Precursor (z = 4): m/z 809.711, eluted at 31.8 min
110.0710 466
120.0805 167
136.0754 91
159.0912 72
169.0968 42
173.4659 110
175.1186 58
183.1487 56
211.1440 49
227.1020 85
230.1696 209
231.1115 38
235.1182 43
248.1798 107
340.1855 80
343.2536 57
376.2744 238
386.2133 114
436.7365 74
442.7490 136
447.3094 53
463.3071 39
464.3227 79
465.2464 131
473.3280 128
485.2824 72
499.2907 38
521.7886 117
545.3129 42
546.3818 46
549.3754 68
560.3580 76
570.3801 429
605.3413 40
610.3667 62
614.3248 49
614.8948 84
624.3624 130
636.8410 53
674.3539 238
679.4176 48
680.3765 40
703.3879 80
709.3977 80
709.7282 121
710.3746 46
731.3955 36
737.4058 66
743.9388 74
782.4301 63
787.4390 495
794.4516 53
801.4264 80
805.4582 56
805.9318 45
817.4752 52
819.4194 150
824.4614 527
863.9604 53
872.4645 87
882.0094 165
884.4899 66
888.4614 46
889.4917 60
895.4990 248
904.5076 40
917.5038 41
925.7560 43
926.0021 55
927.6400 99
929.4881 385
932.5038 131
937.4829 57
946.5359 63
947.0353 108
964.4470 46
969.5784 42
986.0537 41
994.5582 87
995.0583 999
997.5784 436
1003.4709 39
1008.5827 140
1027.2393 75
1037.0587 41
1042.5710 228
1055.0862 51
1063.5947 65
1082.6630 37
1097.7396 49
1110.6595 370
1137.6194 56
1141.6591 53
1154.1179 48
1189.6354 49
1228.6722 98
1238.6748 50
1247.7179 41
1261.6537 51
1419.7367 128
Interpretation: [+229.1629]-ESVELPLLHPELYEEMGIK[+229.1629]PPK[+229.1629], firm
Explained intensity: 53%
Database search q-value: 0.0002
From protein: 26S proteasome regulatory subunit 4 homolog (CTHT_0068820, G0SH60)
Position in protein: 218-239
Protein's organism: Chaetomium thermophilum
Precursor neutral mass: 3234.815 Da
Order not fixed by the main ion series: E1-V3, L12-Y13, G17-I18
Ions assigned:
H immonium	110.0710
Y immonium	136.0754
int(LP-CO)	183.1487
int(LP)	211.1440
int(PE)	227.1020
tag ion	230.1696
int(HP)	235.1182
int(ELP)	340.1855
y1	376.2744
y4 2+	464.3227
y2	473.3280
b3	545.3129
y6 2+	549.3754
y3	570.3801
y7 2+	614.8948
b9 2+	624.3624
b4	674.3539
y8 2+	679.4176
y14 3+	709.3977
y14 3+ iso1	709.7282
b11 2+	737.4058
y9 2+	743.9388
b5	787.4390
prec-NH3 4+	805.4582
y11 2+	882.0094
b6	884.4899
b19 3+	889.4917
y4	927.6400
y12 2+	946.5359
y12 2+ iso1	947.0353
a7	969.5784
y13-H2O 2+	986.0537
y13 2+	995.0583
b7	997.5784
y14 2+	1063.5947
a8	1082.6630
y6	1097.7396
b8	1110.6595
b9	1247.7179

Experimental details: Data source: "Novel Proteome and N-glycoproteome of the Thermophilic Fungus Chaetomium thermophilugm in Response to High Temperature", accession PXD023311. This one is from Thermochaetoides thermophila. Sample details: strain: CGMCC 3.17990; material: mycelium; medium: CCM medium; time: 3 days growth; temperature: 30, 50 and 55 °C mixed in one TMT set; fraction: 3. Proteolysis: trypsin. Data were collected with HCD fragmentation on Q Exactive Plus.